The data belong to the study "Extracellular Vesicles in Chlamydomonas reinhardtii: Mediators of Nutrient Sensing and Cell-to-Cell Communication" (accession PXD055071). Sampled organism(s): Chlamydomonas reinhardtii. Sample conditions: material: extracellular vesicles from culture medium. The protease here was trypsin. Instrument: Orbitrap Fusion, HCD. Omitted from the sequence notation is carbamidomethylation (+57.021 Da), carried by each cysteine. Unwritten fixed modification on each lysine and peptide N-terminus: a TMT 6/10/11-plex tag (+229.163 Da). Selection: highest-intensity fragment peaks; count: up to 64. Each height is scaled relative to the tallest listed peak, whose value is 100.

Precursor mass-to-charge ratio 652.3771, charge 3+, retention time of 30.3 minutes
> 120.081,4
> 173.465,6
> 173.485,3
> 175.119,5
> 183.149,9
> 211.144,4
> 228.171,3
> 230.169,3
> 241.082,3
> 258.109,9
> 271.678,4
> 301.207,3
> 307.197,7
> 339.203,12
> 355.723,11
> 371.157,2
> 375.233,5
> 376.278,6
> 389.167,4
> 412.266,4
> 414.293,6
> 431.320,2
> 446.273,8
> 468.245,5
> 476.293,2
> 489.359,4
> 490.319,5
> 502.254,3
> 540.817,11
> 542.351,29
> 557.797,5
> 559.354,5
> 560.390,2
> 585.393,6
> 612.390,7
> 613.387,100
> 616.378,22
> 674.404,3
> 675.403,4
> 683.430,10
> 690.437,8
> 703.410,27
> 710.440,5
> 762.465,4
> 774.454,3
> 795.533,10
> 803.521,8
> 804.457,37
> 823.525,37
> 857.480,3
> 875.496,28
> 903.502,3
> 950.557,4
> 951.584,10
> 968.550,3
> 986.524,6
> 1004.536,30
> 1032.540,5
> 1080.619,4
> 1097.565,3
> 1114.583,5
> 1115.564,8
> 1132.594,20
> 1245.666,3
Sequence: ALQAPIQEATSGLASIR
How sure: 99%
Modifications: only the fixed ones; Matched intensity: 76%; Bonds covered: 15 of 16; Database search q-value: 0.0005; Protein: EF-hand domain-containing protein (CHLRE_17g718900v5, A0A2K3CQ62); Protein positions: 536-552; Species: Chlamydomonas reinhardtii; Precursor neutral mass: 1954.109 Da; Order not shown by the fragments: S15-I16
Fragment assignments: 175.12 is y1; 183.15 is internal PI-CO; 211.14 is internal PI; 230.17 is tag ion; 258.11 is internal QE; 301.21 is b1; 339.20 is internal PIQ; 375.23 is y3; 389.17 is internal EATS; 414.29 is b2; 446.27 is y4; 468.25 is internal PIQE; 542.35 is b3; 557.80 is y11-H2O++; 559.35 is y5; 585.39 is a4; 613.39 is b4; 616.38 is y6; 703.41 is y7; 710.44 is b5; 795.53 is a6; 804.46 is y8; 823.53 is b6; 857.48 is y9-H2O; 875.50 is y9; 951.58 is b7; 986.52 is y10-H2O; 1004.54 is y10; 1080.62 is b8; 1114.58 is y11-H2O; 1115.56 is y11-NH3; 1132.59 is y11; 1245.67 is y12